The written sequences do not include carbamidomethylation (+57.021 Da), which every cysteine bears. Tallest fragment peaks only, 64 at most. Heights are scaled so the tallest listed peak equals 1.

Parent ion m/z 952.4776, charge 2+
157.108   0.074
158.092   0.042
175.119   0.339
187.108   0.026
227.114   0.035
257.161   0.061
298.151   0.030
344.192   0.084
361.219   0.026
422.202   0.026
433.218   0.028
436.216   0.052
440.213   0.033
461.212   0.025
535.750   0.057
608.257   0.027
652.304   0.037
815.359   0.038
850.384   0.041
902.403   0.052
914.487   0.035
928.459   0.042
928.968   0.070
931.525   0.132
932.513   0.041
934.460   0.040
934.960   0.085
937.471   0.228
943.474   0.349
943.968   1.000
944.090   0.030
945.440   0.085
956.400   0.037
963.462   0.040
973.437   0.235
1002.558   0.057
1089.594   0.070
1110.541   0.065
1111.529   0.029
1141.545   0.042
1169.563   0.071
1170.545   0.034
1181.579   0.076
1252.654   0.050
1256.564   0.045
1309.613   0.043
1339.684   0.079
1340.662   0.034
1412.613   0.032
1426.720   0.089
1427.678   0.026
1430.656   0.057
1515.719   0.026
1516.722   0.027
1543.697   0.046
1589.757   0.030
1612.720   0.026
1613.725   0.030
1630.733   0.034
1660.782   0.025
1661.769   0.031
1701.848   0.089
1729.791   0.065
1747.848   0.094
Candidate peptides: {"RSAYSSYSAPVSSSLSVR": "confident"}
Elemental formula: C81H130N24O29
Theoretical neutral mass: 1902.9436 Da
Mass error: -1.5 ppm
Intensity explained: 68%
Protein match: Neurofilament light polypeptide (NEFL, P07196)
Protein positions: 37-54
Species: Homo sapiens
Measured neutral mass: 1902.941 Da
Order not shown by the fragments: S2-Y4, S16-V17
Annotation:
157.108   0.074 y1-18
158.092   0.042 y1-17
175.119   0.339 y1
187.108   0.026 internal VS
227.114   0.035 b2-17
257.161   0.061 y2-17
298.151   0.030 b3-17
344.192   0.084 y3-17
361.219   0.026 y3
422.202   0.026 ?
433.218   0.028 ?
436.216   0.052 ?
440.213   0.033 ?
461.212   0.025 b4-17
535.750   0.057 b10^2
608.257   0.027 ?
652.304   0.037 b6
815.359   0.038 b7
850.384   0.041 ?
902.403   0.052 b8
914.487   0.035 y9-17
928.459   0.042 ?
928.968   0.070 ?
931.525   0.132 y9
932.513   0.041 ?
934.460   0.040 ?
934.960   0.085 ?
937.471   0.228 ?
943.474   0.349 precursor-18^2
943.968   1.000 precursor-17^2
944.090   0.030 ?
945.440   0.085 a9
956.400   0.037 b9-17
963.462   0.040 ?
973.437   0.235 b9
1002.558   0.057 y10
1089.594   0.070 y11
1110.541   0.065 ?
1111.529   0.029 ?
1141.545   0.042 ?
1169.563   0.071 b11
1170.545   0.034 ?
1181.579   0.076 ?
1252.654   0.050 y12
1256.564   0.045 ?
1309.613   0.043 ?
1339.684   0.079 y13
1340.662   0.034 ?
1412.613   0.032 ?
1426.720   0.089 y14
1427.678   0.026 ?
1430.656   0.057 b14
1515.719   0.026 ?
1516.722   0.027 ?
1543.697   0.046 ?
1589.757   0.030 ?
1612.720   0.026 ?
1613.725   0.030 b16-17
1630.733   0.034 ?
1660.782   0.025 ?
1661.769   0.031 ?
1701.848   0.089 ?
1729.791   0.065 ?
1747.848   0.094 y17

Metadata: The sample analysed here came from Homo sapiens. Sample conditions: clinical group: histologically normal; time: adult; material: spinal cord; extract: basic reversed-phase peptide fractionation; method: basic reversed-phase fractionation, LTQ Orbitrap Elite; fraction: 09. Fragmentation = HCD.